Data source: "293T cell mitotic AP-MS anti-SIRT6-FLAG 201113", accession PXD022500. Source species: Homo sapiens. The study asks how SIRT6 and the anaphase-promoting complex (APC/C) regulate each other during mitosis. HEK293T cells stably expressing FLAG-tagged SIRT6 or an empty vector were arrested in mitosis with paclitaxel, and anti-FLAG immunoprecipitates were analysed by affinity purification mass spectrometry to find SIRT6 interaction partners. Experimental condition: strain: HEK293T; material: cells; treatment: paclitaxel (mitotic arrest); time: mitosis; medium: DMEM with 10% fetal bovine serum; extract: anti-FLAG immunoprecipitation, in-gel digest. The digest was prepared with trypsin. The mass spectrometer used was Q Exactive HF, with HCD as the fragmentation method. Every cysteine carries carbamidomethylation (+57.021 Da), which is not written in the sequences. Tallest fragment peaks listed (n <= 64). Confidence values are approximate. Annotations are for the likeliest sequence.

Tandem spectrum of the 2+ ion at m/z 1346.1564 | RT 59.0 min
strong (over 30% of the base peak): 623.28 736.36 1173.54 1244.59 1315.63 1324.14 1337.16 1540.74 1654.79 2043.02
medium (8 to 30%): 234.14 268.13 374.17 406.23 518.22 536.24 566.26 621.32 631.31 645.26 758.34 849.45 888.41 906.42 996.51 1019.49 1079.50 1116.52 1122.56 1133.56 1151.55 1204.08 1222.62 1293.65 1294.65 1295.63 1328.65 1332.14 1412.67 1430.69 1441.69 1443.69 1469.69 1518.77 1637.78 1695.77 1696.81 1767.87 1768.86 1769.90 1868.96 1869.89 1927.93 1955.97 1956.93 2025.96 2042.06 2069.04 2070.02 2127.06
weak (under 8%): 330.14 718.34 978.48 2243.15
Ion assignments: y2 +SK at 234.14 | y4 +TA at 406.23 | y5 +C at 566.26 | y6 +G at 623.28 | y8 +IL at 849.45 | y9 +F at 996.51 | y11 +PE(na) at 1244.59 | y12 +A at 1315.63 | y13 +Q at 1443.69 | y14 +P at 1540.74 | y15 +N at 1654.79 | y16 +L at 1767.87 | y18(2+) +ST at 978.48 | y19 +S at 2043.02 | y24(2+) at 1295.63 | b5 at 536.24 | b7 +IS at 736.36 | b11 at 1151.55 | b16 at 1695.77 | b18 +FI at 1955.97 | b19 +L at 2069.04 | y15-NH3 at 1637.78 | y19-NH3 at 2025.96 | b3-H2O at 268.13 | b5-H2O at 518.22 | b6-H2O at 631.31 | b7-H2O at 718.34 | b9-H2O at 906.42 | b10-H2O at 1019.49 | b11-H2O at 1133.56 | b14-NH3 at 1430.69 | p-H2O(2+) at 1337.16
Peptide matches:
* TPSYSISSTLNPQAPEFILGCTASK with a sodium ion in place of a proton (+21.982 Da) (unlocalised) | 90%
Protein match: Ubiquitin carboxyl-terminal hydrolase 10 (USP10, Q14694)
Species: Homo sapiens
Measured neutral mass: 2690.298 Da